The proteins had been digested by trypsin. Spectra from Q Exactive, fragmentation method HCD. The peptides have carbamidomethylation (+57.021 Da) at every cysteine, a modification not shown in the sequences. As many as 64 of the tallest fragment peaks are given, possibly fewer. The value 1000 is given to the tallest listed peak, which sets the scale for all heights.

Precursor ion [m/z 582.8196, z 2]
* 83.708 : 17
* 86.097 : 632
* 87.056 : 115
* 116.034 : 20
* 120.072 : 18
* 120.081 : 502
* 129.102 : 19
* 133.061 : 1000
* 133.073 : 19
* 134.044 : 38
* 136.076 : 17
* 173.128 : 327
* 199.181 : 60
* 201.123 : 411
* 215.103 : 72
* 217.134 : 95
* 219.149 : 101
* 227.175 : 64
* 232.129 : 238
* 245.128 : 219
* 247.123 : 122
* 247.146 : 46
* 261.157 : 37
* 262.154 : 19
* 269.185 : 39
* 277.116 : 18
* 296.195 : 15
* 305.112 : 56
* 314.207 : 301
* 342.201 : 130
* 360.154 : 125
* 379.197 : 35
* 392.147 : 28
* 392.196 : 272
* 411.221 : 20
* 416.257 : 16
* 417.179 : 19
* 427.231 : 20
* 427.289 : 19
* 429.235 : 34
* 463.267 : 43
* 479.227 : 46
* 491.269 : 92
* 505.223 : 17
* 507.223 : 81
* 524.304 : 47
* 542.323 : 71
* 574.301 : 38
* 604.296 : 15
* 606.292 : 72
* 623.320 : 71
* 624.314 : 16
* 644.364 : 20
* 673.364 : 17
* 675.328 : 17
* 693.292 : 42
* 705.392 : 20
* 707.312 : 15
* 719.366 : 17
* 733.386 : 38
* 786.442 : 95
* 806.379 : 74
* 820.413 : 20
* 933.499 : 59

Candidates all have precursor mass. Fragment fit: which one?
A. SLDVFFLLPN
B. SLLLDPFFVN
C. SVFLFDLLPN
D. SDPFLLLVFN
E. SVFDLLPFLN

Answer: B (SLLLDPFFVN). b and y ions matched to peaks: 2 for A, 10 for B, 1 for C, 4 for D and 1 for E.

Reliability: 0.99
Ions assigned: 86.097 (immonium L/I) | 87.056 (immonium N) | 116.034 (y1-NH3) | 120.081 (immonium F) | 133.061 (y1) | 173.128 (a2) | 199.181 (int LL-CO) | 201.123 (b2) | 215.103 (y2-NH3) | 217.134 (int PF-CO) | 219.149 (int FV-CO) | 227.175 (int LL) | 232.129 (y2) | 245.128 (int PF) | 247.146 (int FV) | 296.195 (b3-H2O) | 314.207 (b3) | 342.201 (int LLD) | 360.154 (int DPF) | 379.197 (y3) | 392.196 (int PFF) | 427.289 (b4) | 491.269 (int PFFV) | 507.223 (int DPFF) | 524.304 (b5-H2O) | 542.323 (b5) | 574.301 (parent-NH3++) | 606.292 (y5-NH3) | 623.320 (y5) | 786.442 (b7) | 933.499 (b8)